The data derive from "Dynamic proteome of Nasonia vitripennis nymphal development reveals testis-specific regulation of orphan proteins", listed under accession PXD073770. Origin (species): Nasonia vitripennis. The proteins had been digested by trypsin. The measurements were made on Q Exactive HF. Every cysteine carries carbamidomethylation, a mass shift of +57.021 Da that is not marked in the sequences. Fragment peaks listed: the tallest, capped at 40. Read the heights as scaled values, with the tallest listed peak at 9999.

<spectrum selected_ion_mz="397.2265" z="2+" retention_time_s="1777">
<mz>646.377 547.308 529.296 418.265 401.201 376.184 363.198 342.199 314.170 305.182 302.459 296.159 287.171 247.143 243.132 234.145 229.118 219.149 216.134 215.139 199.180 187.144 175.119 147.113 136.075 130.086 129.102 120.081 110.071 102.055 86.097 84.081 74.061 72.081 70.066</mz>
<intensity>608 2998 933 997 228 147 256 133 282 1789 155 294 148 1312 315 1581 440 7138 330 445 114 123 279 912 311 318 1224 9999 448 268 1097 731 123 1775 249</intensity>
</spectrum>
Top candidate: FVEIASK
Confidence in the match: 99%
Modified residues: none | Elemental formula: C37H60N8O11 | Theoretical neutral mass: 792.4382 Da | Precursor mass error: +0.4 ppm | Share of listed intensity explained: 95% | Protein: Aldehyde dehydrogenase domain-containing protein (100119724, A0A7M7QAD0) | Protein's organism: Nasonia vitripennis | Measured neutral mass: 792.438 Da | Order taken from the database: none
What each peak is: 72.081 is V immonium | 84.081 is K-NH3 immonium | 86.097 is L/I immonium | 102.055 is E immonium | 120.081 is F immonium | 129.102 is y1-H2O | 130.086 is y1-NH3 | 147.113 is y1 | 215.139 is internal EI-CO | 216.134 is y2-H2O | 219.149 is a2 | 229.118 is internal VE | 234.145 is y2 | 243.132 is internal EI | 247.143 is b2 | 287.171 is y3-H2O | 296.159 is internal EIA-H2O | 305.182 is y3 | 314.170 is internal EIA | 342.199 is internal VEI | 376.184 is b3 | 401.201 is internal EIAS | 418.265 is y4 | 529.296 is y5-H2O | 547.308 is y5 | 646.377 is y6